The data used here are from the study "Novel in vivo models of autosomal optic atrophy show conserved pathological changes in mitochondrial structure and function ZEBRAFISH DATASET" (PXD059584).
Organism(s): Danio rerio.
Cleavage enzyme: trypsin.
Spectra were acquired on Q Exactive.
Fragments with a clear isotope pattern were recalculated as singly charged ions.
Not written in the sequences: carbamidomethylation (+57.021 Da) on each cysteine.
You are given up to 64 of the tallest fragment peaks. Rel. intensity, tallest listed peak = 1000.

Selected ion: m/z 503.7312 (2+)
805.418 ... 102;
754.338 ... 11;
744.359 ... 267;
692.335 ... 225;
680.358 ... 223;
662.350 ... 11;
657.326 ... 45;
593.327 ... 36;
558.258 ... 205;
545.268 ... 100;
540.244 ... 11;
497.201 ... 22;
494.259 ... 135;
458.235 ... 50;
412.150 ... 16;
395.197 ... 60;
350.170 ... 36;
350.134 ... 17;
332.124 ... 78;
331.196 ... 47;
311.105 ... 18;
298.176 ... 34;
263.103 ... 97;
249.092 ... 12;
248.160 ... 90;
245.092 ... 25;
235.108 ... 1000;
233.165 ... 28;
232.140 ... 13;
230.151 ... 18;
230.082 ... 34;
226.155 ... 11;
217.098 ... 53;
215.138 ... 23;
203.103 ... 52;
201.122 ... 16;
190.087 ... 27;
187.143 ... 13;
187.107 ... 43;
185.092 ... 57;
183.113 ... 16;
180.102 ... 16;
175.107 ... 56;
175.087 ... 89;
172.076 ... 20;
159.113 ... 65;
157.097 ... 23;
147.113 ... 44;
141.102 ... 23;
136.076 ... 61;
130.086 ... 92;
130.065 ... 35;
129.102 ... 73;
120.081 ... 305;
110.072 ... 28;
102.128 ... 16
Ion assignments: y1 +K (147.11); y2 +T (248.16); y3 +M[Oxidation] (395.20); y4 +Y (558.26); y5 +V (657.33); y6 +S (744.36); b2 +DF (263.10); b3 +S (350.13); y1-H2O (129.10); y1-NH3 (130.09); y2-H2O (230.15); y3-CH4SO (331.20); y4-CH4SO (494.26); y4-H2O (540.24); y5-CH4SO (593.33); y6-CH4SO (680.36); b2-H2O (245.09); b3-H2O (332.12); a2 (235.11); internal SV-CO (159.11); internal SV (187.11); internal M[Oxidation]T (249.09); internal YM[Oxidation] (311.11); internal SVY (350.17); internal YM[Oxidation]T (412.15); imm F (120.08); imm Y (136.08)
Possible identities: {"DFSVYM[Oxidation]TK": "99%"}
Elemental formula: C45H67N9O15S
Precursor mass error: +0.1 ppm
Share of listed intensity explained: 72%
Protein match: Aspartate aminotransferase (got2b, Q7ZWF5)
Species: Danio rerio
Residues the ladder does not order: D1-F2